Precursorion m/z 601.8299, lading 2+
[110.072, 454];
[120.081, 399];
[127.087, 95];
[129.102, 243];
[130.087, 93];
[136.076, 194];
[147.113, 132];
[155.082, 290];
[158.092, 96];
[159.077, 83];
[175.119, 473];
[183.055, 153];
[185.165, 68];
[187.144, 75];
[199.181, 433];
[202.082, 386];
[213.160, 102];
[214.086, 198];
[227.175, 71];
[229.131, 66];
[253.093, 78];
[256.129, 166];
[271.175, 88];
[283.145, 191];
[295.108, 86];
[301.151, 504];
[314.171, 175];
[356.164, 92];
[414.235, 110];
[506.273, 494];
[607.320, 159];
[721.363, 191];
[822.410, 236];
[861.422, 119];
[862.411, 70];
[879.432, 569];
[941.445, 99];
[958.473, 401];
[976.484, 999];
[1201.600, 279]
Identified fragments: 175.119 = y1; 506.273 = y4; 607.320 = y5; 721.363 = y6; 822.410 = y7; 879.432 = y8; 976.484 = y9; 227.175 = b2; 158.092 = y1-NH3; 229.131 = y2-NH3; 861.422 = y8-H2O; 862.411 = y8-NH3; 958.473 = y9-H2O; 199.181 = a2; 127.087 = int. PG-CO; 155.082 = int. PG; 159.077 = int. GT; 256.129 = int. PGT; 136.076 = imm(Y)
Assignment: LIPGTNTPYAR
Chance of being right: 0.99
Mods: none
Monoisotopic mass: 1201.6455 Da
Precursor error: -0.2 ppm
Stretches of unproven order: P8-A10

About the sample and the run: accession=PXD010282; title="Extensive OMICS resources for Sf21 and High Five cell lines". Species listed for the study: Spodoptera frugiperda and Trichoplusia ni. Conditions of this sample: strain: Sf21; material: cells; extract: tryptic peptides, high pH reversed-phase prefractionated; method: MaxQuant Andromeda peak list, HCD FTMS. Proteolysis was carried out with trypsin. Processing: isotope clusters collapsed and converted to charge 1; other peaks left as measured.